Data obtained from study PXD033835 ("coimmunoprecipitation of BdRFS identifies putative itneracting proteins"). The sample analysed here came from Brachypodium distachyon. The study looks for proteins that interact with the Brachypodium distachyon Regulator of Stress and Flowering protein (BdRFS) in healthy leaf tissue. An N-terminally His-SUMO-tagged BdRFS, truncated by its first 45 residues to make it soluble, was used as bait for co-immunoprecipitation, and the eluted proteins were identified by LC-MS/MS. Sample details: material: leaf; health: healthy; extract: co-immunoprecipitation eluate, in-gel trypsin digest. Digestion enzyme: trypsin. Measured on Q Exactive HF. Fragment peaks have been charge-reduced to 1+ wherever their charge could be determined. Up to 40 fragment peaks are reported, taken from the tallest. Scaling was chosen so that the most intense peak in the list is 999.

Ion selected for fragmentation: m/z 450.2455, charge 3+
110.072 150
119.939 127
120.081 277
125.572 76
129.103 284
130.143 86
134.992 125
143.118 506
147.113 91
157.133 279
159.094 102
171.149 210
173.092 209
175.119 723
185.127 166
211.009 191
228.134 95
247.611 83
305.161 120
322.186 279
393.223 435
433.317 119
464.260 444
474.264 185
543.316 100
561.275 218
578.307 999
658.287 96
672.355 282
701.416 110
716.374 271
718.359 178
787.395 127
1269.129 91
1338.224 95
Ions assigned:
  175.119 y1 +R
  322.186 y2 +F
  393.223 y3 +A
  464.260 y4 +A
  578.307 y5 +N
  543.316 b5
  672.355 b6 +E
  305.161 y2-NH3
  561.275 y5-NH3
  157.133 int(LA-CO)
  185.127 int(LA)
  120.081 Imm-F
Top candidate: KTLAEEVNAAFR
Confidence: 99%
Mods: none; Molecular formula: C59H97N17O19; Calculated mass: 1347.7147 Da; Error: +0.0 ppm; Bonds covered: 7 of 11; Source protein: Glyceraldehyde-3-phosphate dehydrogenase (LOC100846055, A0A0Q3GPX9); Organism: Brachypodium distachyon; Order taken from the database: K1-E5